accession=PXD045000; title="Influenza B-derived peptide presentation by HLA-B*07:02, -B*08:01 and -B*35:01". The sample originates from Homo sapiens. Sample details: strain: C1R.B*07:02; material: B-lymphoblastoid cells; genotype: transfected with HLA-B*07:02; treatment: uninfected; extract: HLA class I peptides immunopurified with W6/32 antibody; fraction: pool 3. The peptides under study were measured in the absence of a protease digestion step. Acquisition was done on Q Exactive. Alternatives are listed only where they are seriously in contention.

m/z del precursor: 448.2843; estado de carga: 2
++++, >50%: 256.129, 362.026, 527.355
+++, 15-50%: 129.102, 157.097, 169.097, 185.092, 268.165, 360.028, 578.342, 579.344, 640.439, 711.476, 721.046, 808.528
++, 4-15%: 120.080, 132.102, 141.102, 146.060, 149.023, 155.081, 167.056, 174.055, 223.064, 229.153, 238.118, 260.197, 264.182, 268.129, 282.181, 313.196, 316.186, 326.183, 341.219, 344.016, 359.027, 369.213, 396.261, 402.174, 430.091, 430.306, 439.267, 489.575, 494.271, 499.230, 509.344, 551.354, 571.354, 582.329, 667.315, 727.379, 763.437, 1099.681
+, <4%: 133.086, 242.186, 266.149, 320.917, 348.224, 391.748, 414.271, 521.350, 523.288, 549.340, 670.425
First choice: SPALPGLKL
Match confidence: almost certain, 99%
Calculated monoisotopic mass: 894.5539 Da | Bonds covered: 8 of 8 | Order taken from the database: none
Peak assignments: y1+ 132.102, int PA-CO 141.102, int PG 155.081, a2+ 157.097, int PA 169.097, b2+ 185.092, b3-H2O+ 238.118, y2-H2O+ 242.186, b3+ 256.129, y2+ 260.197, y5++ 264.182, int LPG 268.165, int PAL 282.181, a4+ 341.219, b4+ 369.213, int PGLK 396.261, y4+ 430.306, b6+ 523.288, y5+ 527.355, int PALPGL 549.340, y6+ 640.439, y7+ 711.476, y8+ 808.528